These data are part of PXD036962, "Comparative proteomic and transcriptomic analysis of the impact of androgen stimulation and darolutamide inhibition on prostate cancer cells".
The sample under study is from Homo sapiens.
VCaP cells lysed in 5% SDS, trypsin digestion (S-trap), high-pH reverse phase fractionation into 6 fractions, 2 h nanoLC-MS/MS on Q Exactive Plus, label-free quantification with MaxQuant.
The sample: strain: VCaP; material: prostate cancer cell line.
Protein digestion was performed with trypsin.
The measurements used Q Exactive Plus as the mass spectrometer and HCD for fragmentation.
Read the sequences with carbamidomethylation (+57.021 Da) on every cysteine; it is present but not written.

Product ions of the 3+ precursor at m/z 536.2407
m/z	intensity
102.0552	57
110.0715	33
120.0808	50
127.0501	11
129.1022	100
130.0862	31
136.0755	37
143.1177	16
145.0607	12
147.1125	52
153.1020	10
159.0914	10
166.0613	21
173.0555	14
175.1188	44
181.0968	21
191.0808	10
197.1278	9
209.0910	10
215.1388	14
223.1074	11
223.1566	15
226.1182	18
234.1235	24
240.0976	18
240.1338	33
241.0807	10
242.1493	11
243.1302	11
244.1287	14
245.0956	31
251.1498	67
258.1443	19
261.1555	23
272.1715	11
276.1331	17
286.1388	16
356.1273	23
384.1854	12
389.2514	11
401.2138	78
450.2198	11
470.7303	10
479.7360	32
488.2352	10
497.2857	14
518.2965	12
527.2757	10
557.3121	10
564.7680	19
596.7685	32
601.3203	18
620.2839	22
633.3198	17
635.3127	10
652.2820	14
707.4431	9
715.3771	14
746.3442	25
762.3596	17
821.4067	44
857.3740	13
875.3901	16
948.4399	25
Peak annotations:
147.1125: y1 +K
261.1555: y2 +N
389.2514: y3 +K
518.2965: y4 +E
633.3198: y5 +D
762.3596: y6 +E
948.4399: y7 +W
596.7685: y9++ +PM[+15.9949]
746.3442: y12++ +GIE
173.0555: b2 +DG
286.1388: b3 +I
129.1022: y1-H2O
130.0862: y1-NH3
244.1287: y2-NH3
564.7680: y9-CH4SO++
652.2820: y10-H2O++
145.0607: a2
258.1443: a3
102.0552: E immonium
159.0914: W immonium
Possible identities:
  DGIEPM[+15.9949]WEDEKNK (confident, 99%)
Precursor error: +1.4 ppm
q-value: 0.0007
From protein: Eukaryotic translation initiation factor 4E (EIF4E, P06730)
Species: Homo sapiens
Residues whose order the peaks leave open: P5-M6